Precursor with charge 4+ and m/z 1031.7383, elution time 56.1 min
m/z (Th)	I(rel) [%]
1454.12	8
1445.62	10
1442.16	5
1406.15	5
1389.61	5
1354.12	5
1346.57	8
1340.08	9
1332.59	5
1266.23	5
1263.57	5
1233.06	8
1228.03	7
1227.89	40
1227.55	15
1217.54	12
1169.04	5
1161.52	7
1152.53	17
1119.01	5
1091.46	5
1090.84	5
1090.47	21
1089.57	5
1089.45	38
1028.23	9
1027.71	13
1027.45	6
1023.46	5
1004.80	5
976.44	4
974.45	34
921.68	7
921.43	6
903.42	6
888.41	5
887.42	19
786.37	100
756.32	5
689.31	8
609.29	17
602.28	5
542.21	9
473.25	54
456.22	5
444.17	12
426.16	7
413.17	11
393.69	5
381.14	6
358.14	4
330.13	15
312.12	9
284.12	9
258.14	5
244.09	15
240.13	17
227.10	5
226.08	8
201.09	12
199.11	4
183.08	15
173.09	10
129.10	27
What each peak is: y5 473.25, y6 602.28, y7 689.31, y8 786.37, y8²⁺ 393.69, y9 887.42, y10 974.45, y12²⁺ 609.29, b2 201.09, b3 330.13, b4 444.17, y5-NH3 456.22, b2-H2O 183.08, b3-H2O 312.12, b4-H2O 426.16, a2 173.09, int(TP) 199.11, int(EN-H2O) 226.08, int(PE) 227.10, int(EK-H2O) 240.13, int(EN) 244.09, int(EK) 258.14, int(PEG) 284.12, int(PME) 358.14, int(PEGE) 413.17, int(PEGEE) 542.21
Assignment: EAENPEGEEKEAATLEVERPLPMEVEKN(+0.98)STPSEPGSGR (good, 85%)
Mods: deamidation on N28
Chemical formula: C171H275N47O69S
Calculated mass: 4122.9175 Da
Error: +1.6 ppm
Cleavages seen: 10 of 37
Protein: Hepatoma-derived growth factor (HDGF, P51858)
Location: 171-208
Observed mass: 4122.924 Da

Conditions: The sample was sourced from Homo sapiens. The protease here was trypsin. Fragmented using HCD.